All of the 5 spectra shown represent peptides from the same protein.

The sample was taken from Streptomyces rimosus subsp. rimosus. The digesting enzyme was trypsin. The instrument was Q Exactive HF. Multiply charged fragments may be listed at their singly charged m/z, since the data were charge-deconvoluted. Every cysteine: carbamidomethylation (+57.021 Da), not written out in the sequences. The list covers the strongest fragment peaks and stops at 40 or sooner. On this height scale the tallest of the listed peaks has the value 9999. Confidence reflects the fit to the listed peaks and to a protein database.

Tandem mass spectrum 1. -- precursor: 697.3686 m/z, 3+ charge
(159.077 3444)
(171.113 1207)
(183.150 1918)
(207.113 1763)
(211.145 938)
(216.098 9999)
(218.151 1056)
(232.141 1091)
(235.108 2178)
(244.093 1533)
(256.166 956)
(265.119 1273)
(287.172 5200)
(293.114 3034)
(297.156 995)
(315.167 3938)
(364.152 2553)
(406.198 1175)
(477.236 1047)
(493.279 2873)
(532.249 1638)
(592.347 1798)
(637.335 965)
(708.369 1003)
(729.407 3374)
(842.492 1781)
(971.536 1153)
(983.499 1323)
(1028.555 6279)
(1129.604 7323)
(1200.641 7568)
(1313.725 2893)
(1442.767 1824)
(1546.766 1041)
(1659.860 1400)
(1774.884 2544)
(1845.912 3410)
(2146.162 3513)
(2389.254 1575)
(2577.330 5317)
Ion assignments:
* 218.151 = y2
* 493.279 = y4
* 592.347 = y5
* 729.407 = y6
* 842.492 = y7
* 971.536 = y8
* 1028.555 = y9
* 1129.604 = y10
* 1200.641 = y11
* 1313.725 = y12
* 1442.767 = y13
* 159.077 = b2
* 216.098 = b3
* 315.167 = b4
* 297.156 = b4-H2O
* 287.172 = a4
* 171.113 = int VA
* 207.113 = int AY-CO
* 235.108 = int AY
* 256.166 = int GVV
* 265.119 = int YE-CO
* 293.114 = int YE
* 364.152 = int AYE
* 406.198 = int YEL
* 477.236 = int AYEL
Sequence: SAGVVAYELATGEIHVFQAK 0.99

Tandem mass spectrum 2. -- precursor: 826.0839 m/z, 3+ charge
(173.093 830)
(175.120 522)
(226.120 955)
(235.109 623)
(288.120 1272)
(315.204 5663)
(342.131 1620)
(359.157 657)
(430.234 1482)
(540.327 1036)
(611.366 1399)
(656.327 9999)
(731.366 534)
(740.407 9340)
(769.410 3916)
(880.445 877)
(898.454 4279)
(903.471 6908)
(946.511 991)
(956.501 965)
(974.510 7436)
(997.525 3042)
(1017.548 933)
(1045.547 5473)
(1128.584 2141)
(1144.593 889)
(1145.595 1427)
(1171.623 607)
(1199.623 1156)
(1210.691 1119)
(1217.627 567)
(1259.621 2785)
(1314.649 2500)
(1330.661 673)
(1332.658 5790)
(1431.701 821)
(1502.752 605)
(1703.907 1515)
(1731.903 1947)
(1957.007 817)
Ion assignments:
* 315.204 = y3
* 430.234 = y4
* 656.327 = y6
* 769.410 = y7
* 898.454 = y8
* 997.525 = y9
* 1144.593 = y10
* 1259.621 = y11
* 1330.661 = y12
* 1431.701 = y13
* 1502.752 = y14
* 540.327 = b6
* 611.366 = b7
* 740.407 = b8
* 903.471 = b9
* 974.510 = b10
* 1045.547 = b11
* 1217.627 = b13
* 1332.658 = b14
* 880.445 = y8-H2O
* 956.501 = b10-H2O
* 1128.584 = b12-H2O
* 1199.623 = b13-H2O
* 1314.649 = b14-H2O
* 731.366 = b15-H2O^2+
* 946.511 = a10
* 1017.548 = a11
* 173.093 = int AT
* 235.109 = int YA
* 288.120 = int TAD
* 342.131 = int PED
* 359.157 = int ATAD
Sequence: RAGIAAAEYAATADFVELPEDPAK 0.99

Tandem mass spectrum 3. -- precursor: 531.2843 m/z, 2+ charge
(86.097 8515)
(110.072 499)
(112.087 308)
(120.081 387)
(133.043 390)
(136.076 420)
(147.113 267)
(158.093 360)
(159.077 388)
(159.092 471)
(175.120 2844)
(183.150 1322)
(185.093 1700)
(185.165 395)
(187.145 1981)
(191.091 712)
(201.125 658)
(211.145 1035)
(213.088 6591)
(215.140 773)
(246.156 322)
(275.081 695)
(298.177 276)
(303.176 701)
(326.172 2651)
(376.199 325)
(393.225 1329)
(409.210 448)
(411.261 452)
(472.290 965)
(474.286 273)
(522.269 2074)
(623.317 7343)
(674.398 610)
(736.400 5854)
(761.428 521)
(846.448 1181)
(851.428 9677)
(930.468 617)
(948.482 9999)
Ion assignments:
* 175.120 = y1
* 246.156 = y2
* 393.225 = y3
* 522.269 = y4
* 623.317 = y5
* 736.400 = y6
* 851.428 = y7
* 948.482 = y8
* 211.145 = b2
* 326.172 = b3
* 158.093 = y1-NH3
* 376.199 = y3-NH3
* 930.468 = y8-H2O
* 183.150 = a2
* 298.177 = a3
* 185.093 = int PD-CO
* 187.145 = int IT-CO
* 213.088 = int PD
* 215.140 = int IT
* 86.097 = Imm-L/I
* 112.087 = Imm-R-NH3
* 120.081 = Imm-F
Sequence: LPDITEFAR 0.99

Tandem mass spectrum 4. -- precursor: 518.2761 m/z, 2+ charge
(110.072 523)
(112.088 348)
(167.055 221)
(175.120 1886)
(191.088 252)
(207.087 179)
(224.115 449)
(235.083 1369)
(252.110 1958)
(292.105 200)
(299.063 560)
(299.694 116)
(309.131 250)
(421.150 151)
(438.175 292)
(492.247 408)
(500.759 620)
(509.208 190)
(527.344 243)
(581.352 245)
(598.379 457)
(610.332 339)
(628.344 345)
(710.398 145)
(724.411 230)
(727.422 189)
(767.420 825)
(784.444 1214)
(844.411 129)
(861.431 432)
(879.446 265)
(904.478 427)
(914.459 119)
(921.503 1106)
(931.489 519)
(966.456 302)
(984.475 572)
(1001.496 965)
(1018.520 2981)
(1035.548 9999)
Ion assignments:
* 175.120 = y1
* 527.344 = y4
* 598.379 = y5
* 299.694 = y5^2+
* 727.422 = y6
* 784.444 = y7
* 921.503 = y8
* 252.110 = b2
* 309.131 = b3
* 438.175 = b4
* 509.208 = b5
* 861.431 = b8
* 581.352 = y5-NH3
* 710.398 = y6-NH3
* 767.420 = y7-NH3
* 904.478 = y8-NH3
* 235.083 = b2-NH3
* 292.105 = b3-NH3
* 421.150 = b4-NH3
* 844.411 = b8-NH3
* 224.115 = a2
* 1035.548 = precursor
* 110.072 = Imm-H
* 112.088 = Imm-R-NH3
Sequence: NHGEAPVRR 0.99

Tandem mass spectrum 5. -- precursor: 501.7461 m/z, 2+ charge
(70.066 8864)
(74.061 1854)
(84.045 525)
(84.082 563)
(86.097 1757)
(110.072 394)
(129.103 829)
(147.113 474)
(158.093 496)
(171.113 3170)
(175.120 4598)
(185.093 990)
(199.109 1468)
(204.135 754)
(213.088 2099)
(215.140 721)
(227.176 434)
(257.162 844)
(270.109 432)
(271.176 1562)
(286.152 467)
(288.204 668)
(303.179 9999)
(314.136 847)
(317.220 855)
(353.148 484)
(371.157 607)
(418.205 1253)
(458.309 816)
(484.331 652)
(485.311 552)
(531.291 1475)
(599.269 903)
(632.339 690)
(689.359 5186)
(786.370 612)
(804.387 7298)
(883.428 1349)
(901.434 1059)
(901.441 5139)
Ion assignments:
* 175.120 = y1
* 303.179 = y2
* 418.205 = y3
* 531.291 = y4
* 632.339 = y5
* 689.359 = y6
* 804.387 = y7
* 901.441 = y8
* 199.109 = b2
* 314.136 = b3
* 371.157 = b4
* 158.093 = y1-NH3
* 286.152 = y2-NH3
* 786.370 = y7-H2O
* 883.428 = y8-H2O
* 353.148 = b4-H2O
* 74.061 = a1
* 171.113 = a2
* 185.093 = int PD-CO
* 213.088 = int PD
* 215.140 = int TI
* 270.109 = int PDG
* 599.269 = int PDGTID
* 70.066 = Imm-P
* 84.045 = Imm-Q-NH3
* 86.097 = Imm-L/I
Sequence: TPDGTIDQR 0.99

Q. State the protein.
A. Succinate dehydrogenase flavoprotein subunit (sdhA2, A0ABY3Z053).

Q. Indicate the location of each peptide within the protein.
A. TPDGTIDQR (106-114), NHGEAPVRR (122-130), SAGVVAYELATGEIHVFQAK (177-196), LPDITEFAR (326-334), RAGIAAAEYAATADFVELPEDPAK (409-432).

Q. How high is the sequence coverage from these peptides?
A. Residues covered: 71; residues in the protein: 584; coverage: 12%.